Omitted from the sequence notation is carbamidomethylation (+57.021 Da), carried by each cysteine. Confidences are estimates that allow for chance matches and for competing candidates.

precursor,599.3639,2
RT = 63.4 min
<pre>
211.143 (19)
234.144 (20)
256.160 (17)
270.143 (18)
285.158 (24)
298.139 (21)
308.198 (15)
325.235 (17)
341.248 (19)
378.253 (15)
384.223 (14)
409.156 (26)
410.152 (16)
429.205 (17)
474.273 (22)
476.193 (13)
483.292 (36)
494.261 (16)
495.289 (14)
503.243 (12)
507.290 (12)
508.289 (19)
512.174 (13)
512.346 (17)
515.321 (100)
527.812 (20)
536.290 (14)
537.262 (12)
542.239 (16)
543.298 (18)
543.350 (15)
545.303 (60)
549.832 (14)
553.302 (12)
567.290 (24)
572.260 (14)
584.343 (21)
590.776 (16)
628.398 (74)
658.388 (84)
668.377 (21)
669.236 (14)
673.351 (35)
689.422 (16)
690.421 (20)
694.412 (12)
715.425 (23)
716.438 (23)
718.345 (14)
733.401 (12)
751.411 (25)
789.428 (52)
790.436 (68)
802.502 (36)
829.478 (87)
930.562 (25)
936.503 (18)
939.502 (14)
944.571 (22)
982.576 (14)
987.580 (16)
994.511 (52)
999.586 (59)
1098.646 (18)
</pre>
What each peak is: y2 +SK at 234.144; y5 +PIA at 515.321; y6 +L at 628.398; y7 +S at 715.425; y8 +N at 829.478; y10 +GL at 999.586; y11 +V at 1098.646; y11++ at 549.832; b5 at 483.292; y10-NH3 at 982.576; b6-NH3 at 553.302; internal-VGLN at 384.223
ID: VVGLNSLPIASK
Chance of being right: 0.99
Other contenders: nothing close
Modifications: none
Monoisotopic mass: 1196.7129 Da
Bond coverage: 7 of 11
Order not shown by the fragments: G3-L4, P8-A10, S11-K12
Apparently also in the isolation window: M[+15.9949]GGFMIAEVAR (2+), giving b4 at 409.156; y5 at 545.303; y6 at 658.388; y7 at 789.428

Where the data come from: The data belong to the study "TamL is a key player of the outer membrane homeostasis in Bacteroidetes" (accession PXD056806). Derived from Flavobacterium johnsoniae. The sample: medium: CYE medium. The protease used was trypsin. Recorded on timsTOF Pro.